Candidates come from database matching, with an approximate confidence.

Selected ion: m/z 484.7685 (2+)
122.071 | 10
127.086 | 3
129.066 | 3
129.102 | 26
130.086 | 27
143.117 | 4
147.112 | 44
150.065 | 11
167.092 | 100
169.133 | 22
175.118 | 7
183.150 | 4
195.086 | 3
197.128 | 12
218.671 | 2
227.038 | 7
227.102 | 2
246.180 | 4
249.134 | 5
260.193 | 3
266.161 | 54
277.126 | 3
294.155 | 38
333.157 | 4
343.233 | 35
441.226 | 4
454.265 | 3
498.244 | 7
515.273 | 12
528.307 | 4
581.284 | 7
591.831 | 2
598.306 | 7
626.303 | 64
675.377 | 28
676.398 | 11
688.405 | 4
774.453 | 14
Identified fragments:
mz,ion
129.102,y1-H2O
130.086,y1-NH3
147.112,y1
167.092,a1
169.133,internal PV-CO
195.086,b1
197.128,internal PV
246.180,y2
266.161,a2
294.155,b2
333.157,internal FGQ
343.233,y3
441.226,b3
454.265,y4-NH3
498.244,b4
528.307,y5
598.306,a5
626.303,b5
675.377,y6
774.453,y7
ID: [+57.0215]-HVFGQPVK
Confidence: favoured, 75%
Other possibilities: H[+57.0215]VFGQPVK - outside chance, 15%
Positional isomers that this scan does not fully resolve.
Protein match: Coronin-1B (CORO1B, Q9BR76) | Protein positions: 14-21 | Organism: Homo sapiens | Neutral mass: 967.522 Da

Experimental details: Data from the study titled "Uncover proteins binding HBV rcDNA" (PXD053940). Organism of origin: Homo sapiens. Conditions of this sample: strain: HepG2-NTCP-K7; material: cell extract; time: 5 min; extract: streptavidin bead pull-down, urea elution. Peptides were produced with trypsin as the protease. Fragmentation: HCD; instrument: Orbitrap Exploris 480.